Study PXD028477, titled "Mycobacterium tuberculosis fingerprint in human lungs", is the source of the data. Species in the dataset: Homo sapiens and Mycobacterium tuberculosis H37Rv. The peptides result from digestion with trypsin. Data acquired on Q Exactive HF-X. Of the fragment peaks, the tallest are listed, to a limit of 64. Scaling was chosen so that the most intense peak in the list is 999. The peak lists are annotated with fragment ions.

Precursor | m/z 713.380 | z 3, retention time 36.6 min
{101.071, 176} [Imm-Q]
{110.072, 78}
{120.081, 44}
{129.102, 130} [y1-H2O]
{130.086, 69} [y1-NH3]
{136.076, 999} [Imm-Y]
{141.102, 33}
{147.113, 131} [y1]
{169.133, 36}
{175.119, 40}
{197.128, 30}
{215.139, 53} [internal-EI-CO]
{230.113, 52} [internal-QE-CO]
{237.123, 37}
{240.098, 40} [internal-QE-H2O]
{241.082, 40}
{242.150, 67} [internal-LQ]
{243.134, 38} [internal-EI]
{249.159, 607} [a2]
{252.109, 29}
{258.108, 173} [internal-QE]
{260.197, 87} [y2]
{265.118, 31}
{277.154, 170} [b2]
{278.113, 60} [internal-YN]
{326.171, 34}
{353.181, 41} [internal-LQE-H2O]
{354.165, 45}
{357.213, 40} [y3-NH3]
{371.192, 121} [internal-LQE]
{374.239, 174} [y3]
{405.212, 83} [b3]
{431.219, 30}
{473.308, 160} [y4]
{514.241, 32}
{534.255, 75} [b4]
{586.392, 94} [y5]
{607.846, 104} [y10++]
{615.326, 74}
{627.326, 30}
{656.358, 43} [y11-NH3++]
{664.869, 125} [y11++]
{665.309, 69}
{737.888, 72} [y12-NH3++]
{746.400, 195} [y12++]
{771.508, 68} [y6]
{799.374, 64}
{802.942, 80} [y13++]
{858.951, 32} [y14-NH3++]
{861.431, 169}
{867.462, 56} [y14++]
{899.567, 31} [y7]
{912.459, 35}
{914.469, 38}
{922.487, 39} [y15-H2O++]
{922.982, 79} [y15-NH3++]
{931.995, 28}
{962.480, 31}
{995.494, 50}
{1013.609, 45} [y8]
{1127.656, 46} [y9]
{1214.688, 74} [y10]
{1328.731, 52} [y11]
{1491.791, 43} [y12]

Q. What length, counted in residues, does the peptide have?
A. 17 residues.

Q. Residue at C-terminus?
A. Lysine, i.e. K.

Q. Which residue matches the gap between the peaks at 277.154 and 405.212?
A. The residue matching the gap of 128.058 is glutamine (Q), residue mass 128.059.

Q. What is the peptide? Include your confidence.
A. YLQEIYNSNNQK[+57.0215]IVNLK
Chance of being right: 0.90